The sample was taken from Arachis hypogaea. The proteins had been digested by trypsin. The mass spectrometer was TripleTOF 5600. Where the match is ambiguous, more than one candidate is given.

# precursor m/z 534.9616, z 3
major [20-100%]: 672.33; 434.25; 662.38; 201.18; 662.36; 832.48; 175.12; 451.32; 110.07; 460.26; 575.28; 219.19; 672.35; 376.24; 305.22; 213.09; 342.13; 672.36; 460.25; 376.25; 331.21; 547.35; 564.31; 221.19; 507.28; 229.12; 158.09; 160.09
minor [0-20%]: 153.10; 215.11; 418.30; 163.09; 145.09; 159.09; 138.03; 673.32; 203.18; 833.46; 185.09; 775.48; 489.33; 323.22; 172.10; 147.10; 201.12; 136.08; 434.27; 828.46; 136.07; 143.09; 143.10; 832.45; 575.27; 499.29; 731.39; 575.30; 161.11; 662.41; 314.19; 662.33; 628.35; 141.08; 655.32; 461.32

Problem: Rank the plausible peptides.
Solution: (itraq8)-EIDIGVPDEVGR (0.99)

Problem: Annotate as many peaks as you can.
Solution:
y1-NH3	158.09
y2-NH3	215.11
y3-NH3	314.19
y3	331.21
int(PDE)	342.13
b1	434.25
y4	460.25
b2	547.35
y5	575.28
b3	662.36
y6	672.33
b5	832.48

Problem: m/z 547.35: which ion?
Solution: The peak at m/z 547.35 is the ion b2, which here means the first 2 residues (EI), charge 1+.